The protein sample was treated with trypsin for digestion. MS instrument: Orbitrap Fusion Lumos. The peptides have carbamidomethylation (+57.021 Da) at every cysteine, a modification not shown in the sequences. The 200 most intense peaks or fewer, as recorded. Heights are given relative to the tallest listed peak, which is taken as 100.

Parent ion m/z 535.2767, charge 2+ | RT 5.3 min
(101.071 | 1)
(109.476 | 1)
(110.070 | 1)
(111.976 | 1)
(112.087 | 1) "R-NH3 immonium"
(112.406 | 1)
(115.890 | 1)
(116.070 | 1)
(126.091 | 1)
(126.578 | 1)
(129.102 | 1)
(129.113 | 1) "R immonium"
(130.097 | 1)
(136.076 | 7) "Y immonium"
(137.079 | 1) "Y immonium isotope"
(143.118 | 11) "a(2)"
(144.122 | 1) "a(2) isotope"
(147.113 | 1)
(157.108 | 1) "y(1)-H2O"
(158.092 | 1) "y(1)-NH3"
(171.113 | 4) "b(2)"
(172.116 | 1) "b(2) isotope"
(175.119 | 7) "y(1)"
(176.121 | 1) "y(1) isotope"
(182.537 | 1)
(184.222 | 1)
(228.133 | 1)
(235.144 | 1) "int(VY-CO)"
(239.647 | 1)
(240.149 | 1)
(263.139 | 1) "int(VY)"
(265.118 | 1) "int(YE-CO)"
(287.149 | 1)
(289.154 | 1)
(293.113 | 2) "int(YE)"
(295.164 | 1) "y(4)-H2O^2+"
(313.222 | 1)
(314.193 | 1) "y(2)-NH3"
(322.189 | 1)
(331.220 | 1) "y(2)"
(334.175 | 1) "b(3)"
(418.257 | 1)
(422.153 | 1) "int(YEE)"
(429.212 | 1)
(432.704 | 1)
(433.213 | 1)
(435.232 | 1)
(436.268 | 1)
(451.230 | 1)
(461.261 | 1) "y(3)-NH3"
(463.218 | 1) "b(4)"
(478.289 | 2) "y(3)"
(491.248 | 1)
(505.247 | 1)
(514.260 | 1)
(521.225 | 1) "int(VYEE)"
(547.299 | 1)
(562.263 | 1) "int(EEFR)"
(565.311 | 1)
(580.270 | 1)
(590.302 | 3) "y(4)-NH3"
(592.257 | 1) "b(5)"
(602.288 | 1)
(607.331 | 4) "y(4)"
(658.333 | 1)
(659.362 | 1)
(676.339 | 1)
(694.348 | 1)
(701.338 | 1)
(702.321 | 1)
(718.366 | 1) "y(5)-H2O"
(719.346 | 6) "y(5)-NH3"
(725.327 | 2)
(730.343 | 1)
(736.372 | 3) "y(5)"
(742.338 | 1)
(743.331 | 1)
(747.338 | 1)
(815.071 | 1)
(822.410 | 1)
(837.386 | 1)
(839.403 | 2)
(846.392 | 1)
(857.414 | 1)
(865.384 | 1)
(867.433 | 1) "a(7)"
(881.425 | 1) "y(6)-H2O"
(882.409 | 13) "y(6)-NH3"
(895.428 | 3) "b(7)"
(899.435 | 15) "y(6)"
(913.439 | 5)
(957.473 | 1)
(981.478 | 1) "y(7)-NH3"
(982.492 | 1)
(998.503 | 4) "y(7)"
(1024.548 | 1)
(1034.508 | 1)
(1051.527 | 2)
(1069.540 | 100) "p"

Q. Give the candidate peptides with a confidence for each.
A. AVYEEFRR
Match probability: 99%

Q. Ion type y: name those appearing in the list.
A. y1, y2, y3, y4, y5, y6 and y7.

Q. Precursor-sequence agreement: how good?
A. Since the calculated m/z is 535.2749, the error works out to +3.4 ppm.

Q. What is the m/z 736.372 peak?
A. Peak at m/z 736.372, assigned y(5): the last 5 residues (EEFRR), charge 1+.

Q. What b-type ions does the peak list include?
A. b2, b3, b4, b5 and b7.